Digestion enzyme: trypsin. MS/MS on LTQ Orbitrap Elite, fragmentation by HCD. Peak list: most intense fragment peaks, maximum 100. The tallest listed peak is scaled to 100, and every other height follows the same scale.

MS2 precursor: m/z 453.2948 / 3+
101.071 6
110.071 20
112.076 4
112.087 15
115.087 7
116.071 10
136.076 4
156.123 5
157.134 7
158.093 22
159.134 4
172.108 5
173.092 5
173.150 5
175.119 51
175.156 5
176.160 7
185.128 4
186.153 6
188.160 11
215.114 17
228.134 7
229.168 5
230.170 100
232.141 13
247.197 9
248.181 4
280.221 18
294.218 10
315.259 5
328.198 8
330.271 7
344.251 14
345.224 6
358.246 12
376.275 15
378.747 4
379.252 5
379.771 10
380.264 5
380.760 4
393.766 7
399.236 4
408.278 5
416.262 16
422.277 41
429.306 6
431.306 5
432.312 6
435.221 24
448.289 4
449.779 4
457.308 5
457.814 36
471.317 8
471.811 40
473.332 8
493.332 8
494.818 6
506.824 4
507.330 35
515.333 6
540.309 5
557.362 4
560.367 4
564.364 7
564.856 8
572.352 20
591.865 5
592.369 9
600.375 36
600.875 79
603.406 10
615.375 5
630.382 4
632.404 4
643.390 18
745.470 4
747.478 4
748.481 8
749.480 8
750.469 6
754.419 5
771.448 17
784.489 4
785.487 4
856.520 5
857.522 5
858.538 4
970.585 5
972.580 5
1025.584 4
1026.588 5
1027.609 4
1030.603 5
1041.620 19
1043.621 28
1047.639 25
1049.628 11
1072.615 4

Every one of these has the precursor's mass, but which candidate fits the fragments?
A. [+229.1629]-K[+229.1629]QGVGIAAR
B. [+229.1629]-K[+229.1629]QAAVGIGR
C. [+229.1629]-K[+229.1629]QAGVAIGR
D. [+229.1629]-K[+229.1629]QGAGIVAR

C; [+229.1629]-K[+229.1629]QAGVAIGR. Looking at matched b and y ions, we get 5 for A, 10 for B, 14 for C and 9 for D.

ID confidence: 99%
Fragment matches: imm(Q) at 101.07, imm(R-17) at 112.09, y1-17 at 158.09, y1 at 175.12, y2-17 at 215.11, internal AGV at 228.13, intact tag at 230.17, y2 at 232.14, b1(2+) at 294.22, y3-17 at 328.20, y3 at 345.22, b2(2+) at 358.25, b3(2+) at 393.77, y4-17 at 399.24, y4 at 416.26, b4(2+) at 422.28, b5(2+) at 471.81, b6(2+) at 507.33, y5 at 515.33, y6 at 572.35, y7 at 643.39, y8-17 at 754.42, y8 at 771.45